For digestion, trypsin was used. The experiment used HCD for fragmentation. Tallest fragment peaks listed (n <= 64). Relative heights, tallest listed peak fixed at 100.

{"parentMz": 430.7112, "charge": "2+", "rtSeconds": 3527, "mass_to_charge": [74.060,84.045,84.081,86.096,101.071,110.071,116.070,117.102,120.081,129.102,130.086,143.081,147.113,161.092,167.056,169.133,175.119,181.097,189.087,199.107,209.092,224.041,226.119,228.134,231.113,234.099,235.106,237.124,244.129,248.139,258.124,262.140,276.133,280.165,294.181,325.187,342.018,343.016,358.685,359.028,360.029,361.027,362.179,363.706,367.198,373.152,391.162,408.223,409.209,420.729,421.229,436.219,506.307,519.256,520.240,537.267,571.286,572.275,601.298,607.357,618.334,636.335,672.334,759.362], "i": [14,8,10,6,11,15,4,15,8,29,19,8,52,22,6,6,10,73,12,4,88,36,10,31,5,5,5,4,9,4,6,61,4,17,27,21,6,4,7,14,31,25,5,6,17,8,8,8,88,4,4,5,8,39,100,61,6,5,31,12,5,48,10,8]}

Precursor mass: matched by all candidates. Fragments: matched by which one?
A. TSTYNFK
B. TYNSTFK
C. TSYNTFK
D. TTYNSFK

A = TSTYNFK.

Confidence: secure, 99%
Ion assignments: a1 (74.060); immonium K-NH3 (84.081); immonium F (120.081); y1-H2O (129.102); y1-NH3 (130.086); y1 (147.113); a2 (161.092); b2 (189.087); a3 (262.140); y2 (294.181); y3 (408.223); y4 (571.286); y5 (672.334); y6 (759.362)